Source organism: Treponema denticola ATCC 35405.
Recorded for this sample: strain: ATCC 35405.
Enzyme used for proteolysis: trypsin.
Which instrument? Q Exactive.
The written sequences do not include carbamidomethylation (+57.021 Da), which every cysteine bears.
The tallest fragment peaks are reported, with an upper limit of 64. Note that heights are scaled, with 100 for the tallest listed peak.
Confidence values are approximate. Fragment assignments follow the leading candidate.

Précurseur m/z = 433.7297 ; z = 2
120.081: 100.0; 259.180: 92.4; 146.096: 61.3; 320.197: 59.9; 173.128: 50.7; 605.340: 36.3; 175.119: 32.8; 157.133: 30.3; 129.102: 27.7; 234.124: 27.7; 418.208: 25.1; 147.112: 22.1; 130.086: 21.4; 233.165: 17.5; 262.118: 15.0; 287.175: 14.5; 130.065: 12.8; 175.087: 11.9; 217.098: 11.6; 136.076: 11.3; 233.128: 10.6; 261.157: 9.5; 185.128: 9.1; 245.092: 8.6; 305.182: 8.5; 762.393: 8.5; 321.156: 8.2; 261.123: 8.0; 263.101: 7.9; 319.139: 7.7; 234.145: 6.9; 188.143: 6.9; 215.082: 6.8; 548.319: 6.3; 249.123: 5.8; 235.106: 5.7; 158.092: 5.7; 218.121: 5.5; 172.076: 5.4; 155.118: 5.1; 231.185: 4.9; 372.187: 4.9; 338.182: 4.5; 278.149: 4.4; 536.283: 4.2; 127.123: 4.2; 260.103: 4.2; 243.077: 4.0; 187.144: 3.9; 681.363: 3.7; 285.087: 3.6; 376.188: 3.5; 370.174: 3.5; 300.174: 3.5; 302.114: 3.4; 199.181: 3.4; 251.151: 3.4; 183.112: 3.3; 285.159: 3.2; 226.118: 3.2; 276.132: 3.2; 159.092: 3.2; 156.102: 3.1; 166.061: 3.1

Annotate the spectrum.
* 120.081 = F immonium
* 605.340 = y5
* 175.119 = y1
* 234.124 = a2
* 418.208 = y3-NH3
* 262.118 = b2
* 136.076 = Y immonium
* 245.092 = b2-NH3
* 321.156 = y2-NH3
* 319.139 = b3
* 548.319 = y4
* 158.092 = y1-NH3
* 338.182 = y2
* 302.114 = b3-NH3

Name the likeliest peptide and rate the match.
NFGIPYR
Assignment confidence: 95%

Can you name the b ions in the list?
b2 and b3.

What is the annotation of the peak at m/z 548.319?
The ion y4 gives the peak at m/z 548.319; it corresponds to the last 4 residues (IPYR), charge 1+.

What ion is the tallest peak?
The peak at m/z 120.081 belongs to F immonium, i.e. the immonium ion of phenylalanine.

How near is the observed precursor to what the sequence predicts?
m/z calculated: 433.7296. Resulting error: +0.2 ppm.